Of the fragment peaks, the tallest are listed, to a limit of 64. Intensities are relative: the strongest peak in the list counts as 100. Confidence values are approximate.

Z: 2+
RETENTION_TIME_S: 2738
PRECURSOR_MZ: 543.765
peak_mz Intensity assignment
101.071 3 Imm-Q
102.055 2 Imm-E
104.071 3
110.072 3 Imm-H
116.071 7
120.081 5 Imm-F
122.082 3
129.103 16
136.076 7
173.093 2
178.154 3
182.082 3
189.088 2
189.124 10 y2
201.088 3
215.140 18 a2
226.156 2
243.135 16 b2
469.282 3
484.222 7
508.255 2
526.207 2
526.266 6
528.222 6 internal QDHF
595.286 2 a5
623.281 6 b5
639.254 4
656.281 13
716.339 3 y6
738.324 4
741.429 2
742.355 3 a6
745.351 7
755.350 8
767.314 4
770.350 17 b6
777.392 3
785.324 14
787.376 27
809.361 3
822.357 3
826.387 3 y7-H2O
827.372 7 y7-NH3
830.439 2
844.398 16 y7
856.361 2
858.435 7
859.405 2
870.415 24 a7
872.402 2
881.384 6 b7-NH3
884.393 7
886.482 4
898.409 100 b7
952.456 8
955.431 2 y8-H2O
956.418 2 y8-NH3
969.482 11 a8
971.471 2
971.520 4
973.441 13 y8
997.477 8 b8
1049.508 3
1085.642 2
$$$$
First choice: LEQDHFQVA
Certainty: 99%
Mods: none
Molecular formula: C48H71N13O16
Source protein: Centrosomal protein of 295 kDa (CEP295, Q9C0D2)
Protein positions: 669-677
Measured neutral mass: 1085.515 Da

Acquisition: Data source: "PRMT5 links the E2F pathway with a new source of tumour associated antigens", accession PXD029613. Taxon: Homo sapiens. Sample conditions: strain: HCT116; material: colon cancer cells. A protease was not used on the sample before the peptides were measured. What were the spectra measured on? Orbitrap Fusion Lumos.